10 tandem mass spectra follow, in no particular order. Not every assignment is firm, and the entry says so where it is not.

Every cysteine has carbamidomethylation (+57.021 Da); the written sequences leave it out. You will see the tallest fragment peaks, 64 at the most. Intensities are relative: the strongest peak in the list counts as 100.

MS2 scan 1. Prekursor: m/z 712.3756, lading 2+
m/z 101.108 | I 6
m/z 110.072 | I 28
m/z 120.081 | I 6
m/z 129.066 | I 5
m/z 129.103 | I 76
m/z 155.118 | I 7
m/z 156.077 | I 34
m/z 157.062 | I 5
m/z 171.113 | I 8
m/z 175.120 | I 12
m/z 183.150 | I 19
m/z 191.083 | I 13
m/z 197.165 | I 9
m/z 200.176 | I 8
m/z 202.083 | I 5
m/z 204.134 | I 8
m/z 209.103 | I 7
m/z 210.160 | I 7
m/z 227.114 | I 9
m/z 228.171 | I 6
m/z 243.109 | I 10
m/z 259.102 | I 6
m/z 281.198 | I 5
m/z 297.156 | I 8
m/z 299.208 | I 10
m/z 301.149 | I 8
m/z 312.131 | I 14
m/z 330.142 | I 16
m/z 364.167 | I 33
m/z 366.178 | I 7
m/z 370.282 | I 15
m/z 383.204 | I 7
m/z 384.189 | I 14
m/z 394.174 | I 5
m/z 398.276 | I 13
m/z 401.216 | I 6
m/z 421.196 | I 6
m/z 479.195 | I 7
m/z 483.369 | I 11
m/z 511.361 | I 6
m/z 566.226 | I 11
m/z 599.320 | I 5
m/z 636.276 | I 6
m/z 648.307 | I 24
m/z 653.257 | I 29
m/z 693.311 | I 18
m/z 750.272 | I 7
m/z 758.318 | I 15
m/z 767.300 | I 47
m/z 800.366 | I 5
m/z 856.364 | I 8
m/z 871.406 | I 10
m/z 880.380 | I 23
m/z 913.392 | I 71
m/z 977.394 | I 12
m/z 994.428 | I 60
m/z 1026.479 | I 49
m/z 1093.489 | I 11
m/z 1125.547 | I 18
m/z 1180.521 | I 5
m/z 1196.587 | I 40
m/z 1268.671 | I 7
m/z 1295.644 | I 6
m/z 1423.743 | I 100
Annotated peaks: 175.120 y1, 648.307 y5, 1295.644 y11, 101.108 a1, 1423.743 precursor
Interpretation: KAYAVSRTGWER, 0.60 / anything else, 0.40
Neutral mass: 1422.737 Da

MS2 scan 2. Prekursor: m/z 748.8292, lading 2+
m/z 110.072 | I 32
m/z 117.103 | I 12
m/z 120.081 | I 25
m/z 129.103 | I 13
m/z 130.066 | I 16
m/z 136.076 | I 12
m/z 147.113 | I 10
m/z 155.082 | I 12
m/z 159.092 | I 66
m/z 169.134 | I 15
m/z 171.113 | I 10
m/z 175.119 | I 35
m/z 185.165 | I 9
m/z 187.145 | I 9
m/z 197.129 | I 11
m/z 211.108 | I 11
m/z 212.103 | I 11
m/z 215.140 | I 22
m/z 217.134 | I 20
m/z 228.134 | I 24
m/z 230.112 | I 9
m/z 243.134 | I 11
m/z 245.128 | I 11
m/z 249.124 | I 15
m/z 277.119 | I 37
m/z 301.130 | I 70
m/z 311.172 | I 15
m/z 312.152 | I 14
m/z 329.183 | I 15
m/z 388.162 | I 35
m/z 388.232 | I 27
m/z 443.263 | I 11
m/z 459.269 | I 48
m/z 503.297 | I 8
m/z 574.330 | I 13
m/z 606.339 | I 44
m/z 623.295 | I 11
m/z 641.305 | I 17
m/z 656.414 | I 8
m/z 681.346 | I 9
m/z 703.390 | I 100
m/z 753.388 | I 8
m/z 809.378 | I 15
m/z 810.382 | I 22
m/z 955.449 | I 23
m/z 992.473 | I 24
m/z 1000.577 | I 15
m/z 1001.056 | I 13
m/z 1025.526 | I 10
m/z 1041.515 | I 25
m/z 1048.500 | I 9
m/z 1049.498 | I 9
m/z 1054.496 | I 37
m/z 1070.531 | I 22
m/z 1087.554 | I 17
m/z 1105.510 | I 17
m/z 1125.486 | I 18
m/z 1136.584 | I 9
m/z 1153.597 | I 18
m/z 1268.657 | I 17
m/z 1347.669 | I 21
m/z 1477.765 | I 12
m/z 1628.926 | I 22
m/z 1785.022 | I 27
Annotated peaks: none
Interpretation: unassigned
Neutral mass: 1495.644 Da

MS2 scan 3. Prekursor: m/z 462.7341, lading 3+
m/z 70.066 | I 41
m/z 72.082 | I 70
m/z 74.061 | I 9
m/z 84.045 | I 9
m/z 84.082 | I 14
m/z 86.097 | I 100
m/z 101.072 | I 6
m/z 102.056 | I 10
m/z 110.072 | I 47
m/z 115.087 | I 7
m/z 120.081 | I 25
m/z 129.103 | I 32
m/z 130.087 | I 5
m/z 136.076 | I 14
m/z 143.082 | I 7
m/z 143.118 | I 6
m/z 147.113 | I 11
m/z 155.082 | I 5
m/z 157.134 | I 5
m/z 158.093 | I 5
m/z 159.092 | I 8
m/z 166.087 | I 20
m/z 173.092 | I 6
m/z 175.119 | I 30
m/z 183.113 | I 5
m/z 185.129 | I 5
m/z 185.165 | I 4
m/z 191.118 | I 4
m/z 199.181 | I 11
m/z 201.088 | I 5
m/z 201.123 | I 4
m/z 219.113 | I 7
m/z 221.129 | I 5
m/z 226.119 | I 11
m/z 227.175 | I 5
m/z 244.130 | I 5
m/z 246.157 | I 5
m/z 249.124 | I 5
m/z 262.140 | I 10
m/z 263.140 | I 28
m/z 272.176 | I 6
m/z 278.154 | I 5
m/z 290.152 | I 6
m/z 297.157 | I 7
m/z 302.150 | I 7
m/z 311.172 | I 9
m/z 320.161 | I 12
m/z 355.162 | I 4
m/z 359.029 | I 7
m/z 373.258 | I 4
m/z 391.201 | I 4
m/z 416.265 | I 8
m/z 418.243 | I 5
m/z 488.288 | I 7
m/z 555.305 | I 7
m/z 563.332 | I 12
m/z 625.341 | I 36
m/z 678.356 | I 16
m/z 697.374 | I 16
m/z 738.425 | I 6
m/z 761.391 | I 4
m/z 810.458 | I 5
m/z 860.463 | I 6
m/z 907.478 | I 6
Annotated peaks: none
Interpretation: no confident match
Neutral mass: 1385.180 Da

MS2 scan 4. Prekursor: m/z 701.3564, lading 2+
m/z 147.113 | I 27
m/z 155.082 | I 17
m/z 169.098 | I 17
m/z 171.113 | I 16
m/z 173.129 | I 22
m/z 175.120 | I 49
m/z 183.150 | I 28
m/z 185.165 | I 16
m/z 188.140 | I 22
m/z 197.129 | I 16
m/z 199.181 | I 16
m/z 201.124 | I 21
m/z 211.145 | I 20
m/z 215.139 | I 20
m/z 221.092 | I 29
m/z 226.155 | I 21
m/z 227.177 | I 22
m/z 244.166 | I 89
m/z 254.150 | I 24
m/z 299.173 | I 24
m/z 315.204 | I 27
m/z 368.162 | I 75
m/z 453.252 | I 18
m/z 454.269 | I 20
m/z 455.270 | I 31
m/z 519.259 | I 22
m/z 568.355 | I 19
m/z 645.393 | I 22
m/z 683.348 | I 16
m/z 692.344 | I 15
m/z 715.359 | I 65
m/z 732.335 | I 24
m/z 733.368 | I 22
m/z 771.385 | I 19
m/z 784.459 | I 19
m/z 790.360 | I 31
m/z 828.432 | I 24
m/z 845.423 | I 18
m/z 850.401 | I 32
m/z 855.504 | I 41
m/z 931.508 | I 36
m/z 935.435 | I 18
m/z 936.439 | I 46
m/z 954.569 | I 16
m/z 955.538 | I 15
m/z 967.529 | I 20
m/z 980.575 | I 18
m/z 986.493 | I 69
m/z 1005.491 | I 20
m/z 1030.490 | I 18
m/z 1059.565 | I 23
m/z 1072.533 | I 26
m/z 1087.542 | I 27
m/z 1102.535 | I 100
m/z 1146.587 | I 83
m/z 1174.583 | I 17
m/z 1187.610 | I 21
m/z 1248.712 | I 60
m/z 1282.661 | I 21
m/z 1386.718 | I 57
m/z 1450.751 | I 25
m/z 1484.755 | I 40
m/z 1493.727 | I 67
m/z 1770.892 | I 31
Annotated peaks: none
Interpretation: not identified
Neutral mass: 1400.698 Da

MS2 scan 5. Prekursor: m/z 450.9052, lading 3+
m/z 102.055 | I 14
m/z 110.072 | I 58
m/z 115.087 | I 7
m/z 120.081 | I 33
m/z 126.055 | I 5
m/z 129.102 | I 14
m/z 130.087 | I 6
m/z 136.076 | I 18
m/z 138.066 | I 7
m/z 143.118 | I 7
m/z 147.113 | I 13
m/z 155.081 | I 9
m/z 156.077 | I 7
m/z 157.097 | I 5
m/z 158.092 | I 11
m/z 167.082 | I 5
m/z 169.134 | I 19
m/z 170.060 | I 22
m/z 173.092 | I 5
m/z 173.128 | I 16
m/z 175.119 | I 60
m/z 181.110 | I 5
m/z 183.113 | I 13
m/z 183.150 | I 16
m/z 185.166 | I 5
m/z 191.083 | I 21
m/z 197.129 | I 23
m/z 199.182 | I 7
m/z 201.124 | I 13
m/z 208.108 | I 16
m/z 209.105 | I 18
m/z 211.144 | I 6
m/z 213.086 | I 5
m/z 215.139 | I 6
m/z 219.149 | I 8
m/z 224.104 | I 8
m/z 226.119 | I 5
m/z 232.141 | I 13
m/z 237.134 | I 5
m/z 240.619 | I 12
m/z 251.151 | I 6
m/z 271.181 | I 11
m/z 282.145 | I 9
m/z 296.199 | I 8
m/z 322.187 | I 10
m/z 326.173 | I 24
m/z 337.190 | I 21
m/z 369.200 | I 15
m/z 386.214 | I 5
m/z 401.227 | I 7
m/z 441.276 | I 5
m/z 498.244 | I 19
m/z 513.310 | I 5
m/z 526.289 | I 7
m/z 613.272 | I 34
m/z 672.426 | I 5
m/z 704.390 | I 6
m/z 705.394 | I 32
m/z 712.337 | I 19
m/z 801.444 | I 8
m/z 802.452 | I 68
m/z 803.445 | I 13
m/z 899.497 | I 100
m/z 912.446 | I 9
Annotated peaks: 175.119 y1, 232.141 y2, 526.289 y11 2+, 158.092 y1-NH3, 282.145 b3-H2O
Interpretation: TTPPPDAVPTAAGR, 0.45 / anything else, 0.55
Neutral mass: 1349.694 Da

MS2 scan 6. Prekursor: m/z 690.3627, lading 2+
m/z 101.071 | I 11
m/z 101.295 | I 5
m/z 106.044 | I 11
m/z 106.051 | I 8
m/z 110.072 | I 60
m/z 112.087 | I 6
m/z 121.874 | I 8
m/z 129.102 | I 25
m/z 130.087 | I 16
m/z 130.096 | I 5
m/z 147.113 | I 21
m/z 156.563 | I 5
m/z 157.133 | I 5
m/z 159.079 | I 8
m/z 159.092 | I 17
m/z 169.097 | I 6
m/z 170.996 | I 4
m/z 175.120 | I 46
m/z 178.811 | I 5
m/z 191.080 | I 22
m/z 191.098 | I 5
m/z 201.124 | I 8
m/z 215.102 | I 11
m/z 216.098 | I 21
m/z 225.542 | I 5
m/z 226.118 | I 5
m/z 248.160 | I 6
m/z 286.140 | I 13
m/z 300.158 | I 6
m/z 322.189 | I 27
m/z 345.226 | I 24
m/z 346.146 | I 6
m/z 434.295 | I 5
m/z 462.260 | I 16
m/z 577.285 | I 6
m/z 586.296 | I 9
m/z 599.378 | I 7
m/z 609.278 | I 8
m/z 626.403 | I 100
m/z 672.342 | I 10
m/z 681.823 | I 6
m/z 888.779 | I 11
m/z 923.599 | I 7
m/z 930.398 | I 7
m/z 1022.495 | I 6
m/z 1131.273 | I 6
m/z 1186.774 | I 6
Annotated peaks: none
Interpretation: no peptide assigned
Neutral mass: 1378.711 Da

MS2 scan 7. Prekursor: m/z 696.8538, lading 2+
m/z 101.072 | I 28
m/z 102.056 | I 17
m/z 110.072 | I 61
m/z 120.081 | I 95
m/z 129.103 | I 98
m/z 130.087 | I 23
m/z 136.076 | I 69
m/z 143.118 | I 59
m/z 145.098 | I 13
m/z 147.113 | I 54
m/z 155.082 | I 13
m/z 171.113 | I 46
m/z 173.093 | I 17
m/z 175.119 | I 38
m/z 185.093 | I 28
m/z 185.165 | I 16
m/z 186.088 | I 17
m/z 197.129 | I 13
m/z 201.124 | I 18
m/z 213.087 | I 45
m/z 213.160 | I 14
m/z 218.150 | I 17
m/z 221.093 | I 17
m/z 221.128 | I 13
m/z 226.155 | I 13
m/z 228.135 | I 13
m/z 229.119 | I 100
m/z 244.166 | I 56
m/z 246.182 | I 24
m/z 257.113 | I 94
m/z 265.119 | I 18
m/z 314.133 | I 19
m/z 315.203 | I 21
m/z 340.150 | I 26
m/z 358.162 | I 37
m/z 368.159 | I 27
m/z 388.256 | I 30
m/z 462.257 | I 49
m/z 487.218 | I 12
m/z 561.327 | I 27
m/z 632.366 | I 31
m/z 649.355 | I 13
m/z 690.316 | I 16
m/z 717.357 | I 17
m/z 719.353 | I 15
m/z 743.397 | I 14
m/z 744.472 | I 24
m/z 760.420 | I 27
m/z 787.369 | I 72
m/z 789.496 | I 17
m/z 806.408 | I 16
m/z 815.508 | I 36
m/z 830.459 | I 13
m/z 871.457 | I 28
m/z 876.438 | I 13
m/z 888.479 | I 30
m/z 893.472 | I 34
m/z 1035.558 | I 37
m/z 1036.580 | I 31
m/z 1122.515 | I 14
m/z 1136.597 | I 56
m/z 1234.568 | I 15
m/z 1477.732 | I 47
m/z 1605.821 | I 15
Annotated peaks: none
Interpretation: unidentified
Neutral mass: 1391.693 Da

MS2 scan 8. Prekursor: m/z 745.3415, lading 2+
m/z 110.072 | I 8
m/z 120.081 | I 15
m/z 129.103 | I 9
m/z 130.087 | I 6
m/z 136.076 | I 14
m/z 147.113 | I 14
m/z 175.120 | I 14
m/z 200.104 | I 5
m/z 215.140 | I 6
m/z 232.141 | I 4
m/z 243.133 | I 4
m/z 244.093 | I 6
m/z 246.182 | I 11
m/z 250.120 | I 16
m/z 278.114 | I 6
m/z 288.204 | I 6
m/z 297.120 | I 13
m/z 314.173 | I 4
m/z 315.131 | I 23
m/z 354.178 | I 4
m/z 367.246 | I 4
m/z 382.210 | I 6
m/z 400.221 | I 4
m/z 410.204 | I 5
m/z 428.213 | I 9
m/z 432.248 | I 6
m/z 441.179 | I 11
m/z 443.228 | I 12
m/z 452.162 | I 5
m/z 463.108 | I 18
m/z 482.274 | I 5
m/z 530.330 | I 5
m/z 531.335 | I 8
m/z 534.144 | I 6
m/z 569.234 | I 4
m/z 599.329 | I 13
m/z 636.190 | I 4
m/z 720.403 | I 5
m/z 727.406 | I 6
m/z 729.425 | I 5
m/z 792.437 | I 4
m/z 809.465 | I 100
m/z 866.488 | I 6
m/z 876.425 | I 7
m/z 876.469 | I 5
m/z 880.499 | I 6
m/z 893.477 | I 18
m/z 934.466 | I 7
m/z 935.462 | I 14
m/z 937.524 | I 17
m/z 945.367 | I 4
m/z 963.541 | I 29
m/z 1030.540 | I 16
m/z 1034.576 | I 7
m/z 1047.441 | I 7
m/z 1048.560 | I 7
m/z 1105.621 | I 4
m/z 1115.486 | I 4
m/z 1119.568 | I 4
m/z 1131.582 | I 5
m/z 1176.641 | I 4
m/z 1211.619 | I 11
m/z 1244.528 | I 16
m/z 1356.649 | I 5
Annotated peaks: none
Interpretation: no peptide assigned
Neutral mass: 1488.668 Da

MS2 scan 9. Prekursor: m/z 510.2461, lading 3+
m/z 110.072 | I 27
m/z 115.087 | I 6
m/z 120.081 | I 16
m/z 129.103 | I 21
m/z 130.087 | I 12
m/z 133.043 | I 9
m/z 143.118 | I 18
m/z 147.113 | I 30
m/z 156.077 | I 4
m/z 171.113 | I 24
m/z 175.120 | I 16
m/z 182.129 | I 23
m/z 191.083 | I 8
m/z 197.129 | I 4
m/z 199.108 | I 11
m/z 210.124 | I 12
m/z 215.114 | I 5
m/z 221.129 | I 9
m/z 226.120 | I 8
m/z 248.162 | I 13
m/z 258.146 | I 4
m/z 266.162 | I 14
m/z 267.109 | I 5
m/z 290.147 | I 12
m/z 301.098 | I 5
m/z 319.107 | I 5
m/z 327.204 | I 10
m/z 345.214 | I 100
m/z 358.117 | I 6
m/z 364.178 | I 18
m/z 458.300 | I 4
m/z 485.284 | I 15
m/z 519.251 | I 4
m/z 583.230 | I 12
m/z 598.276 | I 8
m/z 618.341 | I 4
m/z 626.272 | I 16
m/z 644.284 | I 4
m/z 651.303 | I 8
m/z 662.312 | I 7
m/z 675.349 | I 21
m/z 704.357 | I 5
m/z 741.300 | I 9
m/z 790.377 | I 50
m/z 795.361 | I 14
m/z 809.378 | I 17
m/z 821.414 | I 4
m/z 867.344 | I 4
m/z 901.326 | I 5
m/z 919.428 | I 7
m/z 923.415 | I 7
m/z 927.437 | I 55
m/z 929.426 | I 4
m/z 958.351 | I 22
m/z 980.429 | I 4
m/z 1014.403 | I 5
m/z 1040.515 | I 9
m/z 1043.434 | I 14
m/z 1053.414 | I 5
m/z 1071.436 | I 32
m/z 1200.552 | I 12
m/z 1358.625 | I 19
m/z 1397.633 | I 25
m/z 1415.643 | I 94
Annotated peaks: none
Interpretation: unidentified
Neutral mass: 1527.716 Da

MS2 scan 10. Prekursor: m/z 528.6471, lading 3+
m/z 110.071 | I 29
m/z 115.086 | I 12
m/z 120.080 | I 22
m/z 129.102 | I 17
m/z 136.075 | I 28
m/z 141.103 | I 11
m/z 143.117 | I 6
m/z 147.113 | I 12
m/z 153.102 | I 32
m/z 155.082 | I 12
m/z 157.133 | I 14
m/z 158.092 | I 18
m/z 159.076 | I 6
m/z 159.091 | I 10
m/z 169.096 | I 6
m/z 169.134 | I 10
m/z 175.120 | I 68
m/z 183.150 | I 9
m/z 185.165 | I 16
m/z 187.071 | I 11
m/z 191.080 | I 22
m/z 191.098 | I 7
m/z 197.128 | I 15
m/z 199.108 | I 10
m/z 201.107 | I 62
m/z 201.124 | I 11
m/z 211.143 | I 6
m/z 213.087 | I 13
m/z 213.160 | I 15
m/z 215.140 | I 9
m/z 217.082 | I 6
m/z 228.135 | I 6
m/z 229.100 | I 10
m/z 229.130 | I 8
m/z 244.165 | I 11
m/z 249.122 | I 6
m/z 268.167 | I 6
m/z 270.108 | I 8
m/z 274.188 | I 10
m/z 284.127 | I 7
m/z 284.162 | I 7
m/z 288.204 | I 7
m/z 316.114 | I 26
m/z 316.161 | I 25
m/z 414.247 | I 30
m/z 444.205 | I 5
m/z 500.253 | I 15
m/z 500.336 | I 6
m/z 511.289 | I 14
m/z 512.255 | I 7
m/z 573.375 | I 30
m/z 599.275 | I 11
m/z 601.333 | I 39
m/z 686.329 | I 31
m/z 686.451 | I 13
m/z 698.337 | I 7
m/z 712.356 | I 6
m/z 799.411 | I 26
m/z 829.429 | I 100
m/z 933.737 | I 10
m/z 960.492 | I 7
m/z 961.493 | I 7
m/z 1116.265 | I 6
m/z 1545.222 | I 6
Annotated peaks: 175.120 y1, 288.204 y2, 573.375 y5, 686.451 y6, 686.329 b6, 799.411 b7, 158.092 y1-NH3, 136.075 Imm-Y
Interpretation: GRPYPDLVLTALLR, 0.90
Protein's organism: Streptomyces rimosus; Neutral mass: 1582.919 Da

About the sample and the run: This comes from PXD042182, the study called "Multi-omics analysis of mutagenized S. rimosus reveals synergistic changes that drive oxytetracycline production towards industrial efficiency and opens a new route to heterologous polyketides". The biological source of the sample is Streptomyces rimosus subsp. rimosus. The protease here was trypsin. Analysis was carried out on Q Exactive HF. Multiply charged fragments may be listed at their singly charged m/z, since the data were charge-deconvoluted.